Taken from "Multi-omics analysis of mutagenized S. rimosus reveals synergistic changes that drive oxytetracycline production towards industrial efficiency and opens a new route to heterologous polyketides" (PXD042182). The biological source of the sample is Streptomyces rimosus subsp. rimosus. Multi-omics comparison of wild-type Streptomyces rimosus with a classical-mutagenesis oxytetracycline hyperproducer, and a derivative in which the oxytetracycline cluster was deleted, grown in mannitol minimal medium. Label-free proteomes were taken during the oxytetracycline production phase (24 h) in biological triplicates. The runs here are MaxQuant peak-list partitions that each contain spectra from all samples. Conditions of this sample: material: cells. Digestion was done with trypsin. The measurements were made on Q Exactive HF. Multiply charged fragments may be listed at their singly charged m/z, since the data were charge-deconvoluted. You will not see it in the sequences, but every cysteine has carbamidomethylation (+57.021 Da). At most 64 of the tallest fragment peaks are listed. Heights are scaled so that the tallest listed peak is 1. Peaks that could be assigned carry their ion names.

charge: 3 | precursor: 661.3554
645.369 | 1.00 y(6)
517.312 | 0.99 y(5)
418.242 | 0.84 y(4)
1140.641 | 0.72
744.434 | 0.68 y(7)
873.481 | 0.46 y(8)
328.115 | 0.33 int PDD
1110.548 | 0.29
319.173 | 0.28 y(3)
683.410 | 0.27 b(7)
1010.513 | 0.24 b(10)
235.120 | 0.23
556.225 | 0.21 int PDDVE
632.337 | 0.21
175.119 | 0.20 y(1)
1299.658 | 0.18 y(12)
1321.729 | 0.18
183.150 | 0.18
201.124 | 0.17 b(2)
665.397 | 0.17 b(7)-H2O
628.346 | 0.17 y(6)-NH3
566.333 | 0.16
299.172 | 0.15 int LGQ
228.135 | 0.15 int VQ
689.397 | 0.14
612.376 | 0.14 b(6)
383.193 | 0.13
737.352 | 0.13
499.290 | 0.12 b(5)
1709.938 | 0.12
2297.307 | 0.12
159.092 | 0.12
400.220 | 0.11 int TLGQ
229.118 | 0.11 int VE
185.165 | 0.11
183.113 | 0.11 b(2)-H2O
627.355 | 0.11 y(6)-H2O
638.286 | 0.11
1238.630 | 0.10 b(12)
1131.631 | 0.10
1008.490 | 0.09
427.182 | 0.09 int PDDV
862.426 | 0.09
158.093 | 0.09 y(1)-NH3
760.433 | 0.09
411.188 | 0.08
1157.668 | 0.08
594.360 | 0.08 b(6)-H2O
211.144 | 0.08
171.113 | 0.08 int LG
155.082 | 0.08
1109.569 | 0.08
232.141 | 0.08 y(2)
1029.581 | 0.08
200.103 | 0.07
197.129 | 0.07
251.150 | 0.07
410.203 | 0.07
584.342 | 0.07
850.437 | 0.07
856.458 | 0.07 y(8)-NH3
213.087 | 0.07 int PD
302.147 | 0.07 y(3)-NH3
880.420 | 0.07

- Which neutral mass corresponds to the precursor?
  Subtract 1.00728 from the m/z and multiply the result by 3: 1981.044 Da.

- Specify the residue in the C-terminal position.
  R = arginine.

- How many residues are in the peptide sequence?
  Its length is 19 residues.

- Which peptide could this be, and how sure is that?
  VTLGQLAPDDVEVQVVSGR [0.99]

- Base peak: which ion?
  The ion at m/z 645.369 is y(6), corresponding to the last 6 residues (QVVSGR), charge 1+.